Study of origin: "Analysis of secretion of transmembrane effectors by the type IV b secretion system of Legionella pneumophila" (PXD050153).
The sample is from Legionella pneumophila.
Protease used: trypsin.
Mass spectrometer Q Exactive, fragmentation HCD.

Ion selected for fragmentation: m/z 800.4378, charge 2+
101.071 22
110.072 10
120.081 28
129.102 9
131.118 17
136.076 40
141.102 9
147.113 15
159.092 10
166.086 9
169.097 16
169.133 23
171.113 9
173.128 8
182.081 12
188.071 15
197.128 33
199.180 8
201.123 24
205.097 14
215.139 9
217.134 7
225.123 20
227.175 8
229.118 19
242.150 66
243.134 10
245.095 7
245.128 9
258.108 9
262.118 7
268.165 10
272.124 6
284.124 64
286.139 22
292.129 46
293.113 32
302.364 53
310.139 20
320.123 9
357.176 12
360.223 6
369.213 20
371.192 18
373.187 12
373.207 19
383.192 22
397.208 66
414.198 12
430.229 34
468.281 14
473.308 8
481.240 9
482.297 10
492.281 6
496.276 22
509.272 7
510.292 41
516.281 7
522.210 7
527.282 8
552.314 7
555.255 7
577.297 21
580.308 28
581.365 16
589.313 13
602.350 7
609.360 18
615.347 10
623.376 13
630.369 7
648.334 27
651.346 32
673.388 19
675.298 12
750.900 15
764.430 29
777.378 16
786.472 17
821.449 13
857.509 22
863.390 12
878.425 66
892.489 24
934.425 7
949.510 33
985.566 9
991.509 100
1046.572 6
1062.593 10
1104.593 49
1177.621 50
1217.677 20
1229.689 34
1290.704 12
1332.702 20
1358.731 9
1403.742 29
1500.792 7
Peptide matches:
1. VPADLILTEAFGPEK: 0.99
Error: +3.4 ppm; Matched intensity: 42%; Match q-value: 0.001; Observed mass: 1598.861 Da; Residues the ladder does not order: P13-E14
Peak annotations: imm(F) at 120.08, y1-H2O at 129.10, y1 at 147.11, a2 at 169.13, b2 at 197.13, b3 at 268.17, int. PAD at 284.12, int. AFGP at 373.19, y3 at 373.21, b4 at 383.19, int. PADL at 397.21, y4 at 430.23, a5 at 468.28, b5 at 496.28, int. PADLI at 510.29, y5 at 577.30, a6 at 581.37, b6 at 609.36, int. PADLIL at 623.38, y6 at 648.33, y14++ at 750.90, y7 at 777.38, y8 at 878.43, y9 at 991.51, y10 at 1104.59, y11 at 1217.68, y12 at 1332.70, y13 at 1403.74, y14 at 1500.79